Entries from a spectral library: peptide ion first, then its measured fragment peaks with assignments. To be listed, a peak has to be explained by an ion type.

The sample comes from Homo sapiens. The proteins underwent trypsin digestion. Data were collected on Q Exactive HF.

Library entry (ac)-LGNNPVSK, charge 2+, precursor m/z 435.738
70.066 <358> = immonium P
72.081 <753> = immonium V
84.081 <401> = immonium K-NH3
86.097 <950> = immonium L/I
87.056 <57> = immonium N
128.107 <999> = a1
129.102 <529> = y1-H2O
130.086 <262> = y1-NH3
147.113 <295> = y1
169.133 <78> = int PV-CO
185.128 <83> = a2
195.113 <285> = b2-H2O
197.129 <63> = int PV
213.123 <93> = b2
216.135 <50> = y2-H2O
234.145 <220> = y2
413.217 <65> = a4
430.265 <237> = y4
441.209 <74> = b4
544.307 <67> = y5
658.353 <143> = y6
715.372 <168> = y7
Probability: 0.85

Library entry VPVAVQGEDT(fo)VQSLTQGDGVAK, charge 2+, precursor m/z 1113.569
169.134 <247> = a2
171.113 <72> = int VA
197.129 <444> = b2
218.150 <158> = y2
228.135 <54> = int VQ
268.166 <559> = int PVA
278.186 <56> = b3-H2O
296.196 <169> = b3
299.171 <66> = int AVQ
339.239 <351> = a4
367.233 <999> = b4
374.239 <285> = y4
438.306 <250> = a5
466.302 <434> = b5
495.295 <180> = int PVAVQ
546.288 <264> = y6
594.365 <280> = b6
657.321 <85> = y7-NH3
674.343 <141> = y7
775.393 <296> = y8
780.418 <97> = b8
888.476 <102> = y9
895.454 <72> = b9
975.510 <279> = y10
1086.546 <69> = y11-NH3
1103.557 <175> = y11
1202.621 <65> = y12
1251.619 <59> = b12
1313.669 <90> = y13-H2O
1314.650 <70> = y13-NH3
1331.689 <60> = y13
1446.705 <138> = y14
1575.756 <107> = y15
1632.772 <521> = y16
1742.813 <87> = y17-H2O
1743.804 <222> = y17-NH3
1760.835 <198> = y17
1859.892 <124> = y18
1860.889 <182> = y18 isotope
1930.917 <106> = y19
2030.016 <67> = y20
Probability: 0.90